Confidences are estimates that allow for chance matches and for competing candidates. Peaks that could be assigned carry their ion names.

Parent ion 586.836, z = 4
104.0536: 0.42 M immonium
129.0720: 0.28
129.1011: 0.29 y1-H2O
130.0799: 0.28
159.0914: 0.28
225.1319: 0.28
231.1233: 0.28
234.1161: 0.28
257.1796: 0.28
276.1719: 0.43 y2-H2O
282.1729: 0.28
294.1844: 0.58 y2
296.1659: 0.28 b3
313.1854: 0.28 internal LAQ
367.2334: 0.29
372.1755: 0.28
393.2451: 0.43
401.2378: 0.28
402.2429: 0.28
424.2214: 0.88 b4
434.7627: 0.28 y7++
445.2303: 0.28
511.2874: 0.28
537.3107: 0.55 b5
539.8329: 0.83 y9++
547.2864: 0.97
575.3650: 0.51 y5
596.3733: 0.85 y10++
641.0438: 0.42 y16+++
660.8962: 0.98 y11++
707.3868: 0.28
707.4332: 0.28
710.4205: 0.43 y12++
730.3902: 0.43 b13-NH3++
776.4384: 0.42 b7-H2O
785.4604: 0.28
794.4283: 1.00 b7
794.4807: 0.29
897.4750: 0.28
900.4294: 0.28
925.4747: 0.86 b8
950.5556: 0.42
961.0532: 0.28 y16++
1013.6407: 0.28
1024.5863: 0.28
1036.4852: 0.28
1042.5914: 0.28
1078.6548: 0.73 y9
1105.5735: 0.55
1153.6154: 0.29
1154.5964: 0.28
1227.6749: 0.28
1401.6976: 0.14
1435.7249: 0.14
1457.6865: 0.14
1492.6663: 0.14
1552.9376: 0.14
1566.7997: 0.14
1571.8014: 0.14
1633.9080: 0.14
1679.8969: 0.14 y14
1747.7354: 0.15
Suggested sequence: (pyro)-QLAQIKEMVELPLRHPALFK
Reliability: 99%
Mods: cyclisation to pyroglutamate on the N-terminus | Molecular formula: C109H178N28O27S | Matched intensity: 52% | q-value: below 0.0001 | Measured neutral mass: 2343.315 Da

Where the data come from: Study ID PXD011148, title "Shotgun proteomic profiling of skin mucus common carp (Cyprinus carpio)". Source organism: Cyprinus carpio. The sample: material: skin mucus; treatment: non-exposed control; group: non-exposed control. Protease: trypsin. MS instrument: TripleTOF 5600.